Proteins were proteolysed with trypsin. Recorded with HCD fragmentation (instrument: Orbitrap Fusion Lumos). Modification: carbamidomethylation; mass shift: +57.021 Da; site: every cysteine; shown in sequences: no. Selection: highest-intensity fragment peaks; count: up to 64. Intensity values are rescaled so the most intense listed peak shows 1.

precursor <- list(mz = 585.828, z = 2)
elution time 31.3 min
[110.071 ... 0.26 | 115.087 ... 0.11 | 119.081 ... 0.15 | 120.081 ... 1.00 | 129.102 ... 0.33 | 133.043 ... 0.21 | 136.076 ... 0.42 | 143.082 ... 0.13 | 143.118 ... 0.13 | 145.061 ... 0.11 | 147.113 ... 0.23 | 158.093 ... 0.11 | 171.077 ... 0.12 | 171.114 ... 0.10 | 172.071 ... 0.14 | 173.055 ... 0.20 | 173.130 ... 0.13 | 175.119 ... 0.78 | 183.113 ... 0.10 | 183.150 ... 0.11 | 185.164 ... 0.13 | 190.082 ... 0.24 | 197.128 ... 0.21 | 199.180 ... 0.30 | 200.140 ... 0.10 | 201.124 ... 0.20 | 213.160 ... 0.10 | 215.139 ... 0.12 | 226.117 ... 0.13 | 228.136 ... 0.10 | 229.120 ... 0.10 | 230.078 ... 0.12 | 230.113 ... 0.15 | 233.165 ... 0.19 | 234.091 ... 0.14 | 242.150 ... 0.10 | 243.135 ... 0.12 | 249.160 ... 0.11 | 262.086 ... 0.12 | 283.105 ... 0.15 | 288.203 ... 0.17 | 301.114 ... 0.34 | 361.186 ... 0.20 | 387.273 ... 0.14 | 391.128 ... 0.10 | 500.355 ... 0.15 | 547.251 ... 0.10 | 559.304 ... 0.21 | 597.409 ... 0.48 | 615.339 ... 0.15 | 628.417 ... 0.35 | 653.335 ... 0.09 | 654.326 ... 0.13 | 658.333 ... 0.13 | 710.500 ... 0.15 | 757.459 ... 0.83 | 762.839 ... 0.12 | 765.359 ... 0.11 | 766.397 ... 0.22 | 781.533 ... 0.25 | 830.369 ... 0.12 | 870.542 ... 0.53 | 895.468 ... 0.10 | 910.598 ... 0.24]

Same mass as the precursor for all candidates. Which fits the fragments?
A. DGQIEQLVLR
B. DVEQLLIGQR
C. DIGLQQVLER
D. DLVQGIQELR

A, peptide DGQIEQLVLR. Matched b and y ions stand at 9 for A, 1 for B, 2 for C and 3 for D.

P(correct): 0.99
What each peak is: 175.12 y_1; 288.20 y_2; 387.27 y_3; 500.36 y_4; 628.42 y_5; 757.46 y_6; 870.54 y_7; 173.06 b_2; 301.11 b_3; 158.09 y_1-NH3; 283.11 b_3-H2O; 145.06 a_2